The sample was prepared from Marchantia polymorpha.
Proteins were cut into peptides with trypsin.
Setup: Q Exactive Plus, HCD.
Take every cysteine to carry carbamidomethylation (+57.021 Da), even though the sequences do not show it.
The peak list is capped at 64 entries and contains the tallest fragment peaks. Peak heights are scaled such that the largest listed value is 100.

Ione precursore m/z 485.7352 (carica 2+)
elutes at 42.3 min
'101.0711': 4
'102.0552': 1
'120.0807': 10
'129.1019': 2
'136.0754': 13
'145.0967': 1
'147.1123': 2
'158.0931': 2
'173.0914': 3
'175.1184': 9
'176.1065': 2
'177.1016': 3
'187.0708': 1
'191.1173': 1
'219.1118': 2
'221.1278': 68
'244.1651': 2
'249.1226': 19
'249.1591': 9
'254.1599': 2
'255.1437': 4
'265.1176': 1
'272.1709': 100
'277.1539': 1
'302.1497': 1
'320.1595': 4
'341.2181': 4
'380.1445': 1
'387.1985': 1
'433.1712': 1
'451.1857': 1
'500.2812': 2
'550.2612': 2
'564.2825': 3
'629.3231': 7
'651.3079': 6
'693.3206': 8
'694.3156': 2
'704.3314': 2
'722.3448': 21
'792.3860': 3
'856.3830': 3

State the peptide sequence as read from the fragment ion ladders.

The neutral mass of the precursor (m/z 485.7352, 2+) is 969.456 Da.

Here is the y series, read from the C-terminus and starting from water plus a proton (19.018):
y1 175.1184: +156.1006 = R
y2 272.1709: +97.0525 = P
y3 387.1985: +115.0276 = D
y4 550.2612: +163.0627 = Y
y5 651.3079: +101.0467 = T
y6 722.3448: +71.0369 = A
Beyond the last y ion, up to the whole peptide (MH+): 248.12 = maybe F + T; order not shown

b ions in order from the N-terminus, measured from a proton (1.007):
b2 249.1226: +248.1153 = maybe F + T; order not shown
b3 320.1595: +71.0369 = A

Sequence with mass gaps: {248.1153}ATYDPR.

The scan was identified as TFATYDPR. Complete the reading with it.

Gap 248.1153 -> TF (248.116)
The whole peptide comes to 969.456 Da, against 969.456 measured.

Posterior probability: 99%
Annotation:
- 120.0807: imm. F
- 136.0754: imm. Y
- 145.0967: internal-AT-CO
- 158.0931: y1-NH3
- 173.0914: internal-AT
- 175.1184: y1
- 191.1173: internal-FA-CO
- 219.1118: internal-FA
- 221.1278: a2
- 249.1226: b2
- 254.1599: y2-H2O
- 255.1437: y2-NH3
- 265.1176: internal-TY
- 272.1709: y2
- 302.1497: b3-H2O
- 320.1595: b3
- 380.1445: internal-TYD
- 387.1985: y3
- 550.2612: y4
- 651.3079: y5
- 704.3314: y6-H2O
- 722.3448: y6